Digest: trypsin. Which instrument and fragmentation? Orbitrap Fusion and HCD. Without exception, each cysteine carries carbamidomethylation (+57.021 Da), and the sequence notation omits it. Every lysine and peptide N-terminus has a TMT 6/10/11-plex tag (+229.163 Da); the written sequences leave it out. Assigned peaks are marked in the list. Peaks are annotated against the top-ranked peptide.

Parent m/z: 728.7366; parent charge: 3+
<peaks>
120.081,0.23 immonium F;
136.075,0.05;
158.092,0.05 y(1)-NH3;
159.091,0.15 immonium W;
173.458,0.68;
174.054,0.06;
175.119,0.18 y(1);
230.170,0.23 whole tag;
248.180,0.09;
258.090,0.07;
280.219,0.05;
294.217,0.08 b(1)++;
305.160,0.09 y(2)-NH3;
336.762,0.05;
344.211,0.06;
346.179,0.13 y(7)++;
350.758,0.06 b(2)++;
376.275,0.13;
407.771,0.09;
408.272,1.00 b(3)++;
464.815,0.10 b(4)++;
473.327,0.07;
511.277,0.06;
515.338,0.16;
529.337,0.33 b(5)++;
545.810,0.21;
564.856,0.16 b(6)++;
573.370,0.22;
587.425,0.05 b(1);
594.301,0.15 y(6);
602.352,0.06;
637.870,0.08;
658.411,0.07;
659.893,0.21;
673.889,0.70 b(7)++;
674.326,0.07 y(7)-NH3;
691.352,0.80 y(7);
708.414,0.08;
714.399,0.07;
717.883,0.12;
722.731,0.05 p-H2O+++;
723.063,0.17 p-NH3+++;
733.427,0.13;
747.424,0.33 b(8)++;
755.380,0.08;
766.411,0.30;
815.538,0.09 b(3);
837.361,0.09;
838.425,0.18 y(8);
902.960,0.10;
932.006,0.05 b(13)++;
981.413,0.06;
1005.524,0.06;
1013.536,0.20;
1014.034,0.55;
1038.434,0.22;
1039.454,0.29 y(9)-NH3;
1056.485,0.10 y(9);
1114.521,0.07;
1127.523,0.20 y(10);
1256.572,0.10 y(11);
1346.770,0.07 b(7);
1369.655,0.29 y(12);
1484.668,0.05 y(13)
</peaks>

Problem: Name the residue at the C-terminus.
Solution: Arginine (R).

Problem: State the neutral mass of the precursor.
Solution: Result 2183.188 Da; calc: (m/z − 1.00728) × 3.

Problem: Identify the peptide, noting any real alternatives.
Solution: KLDLEAW[+31.9898]FPGSGAFR
Match confidence: fairly high, 90%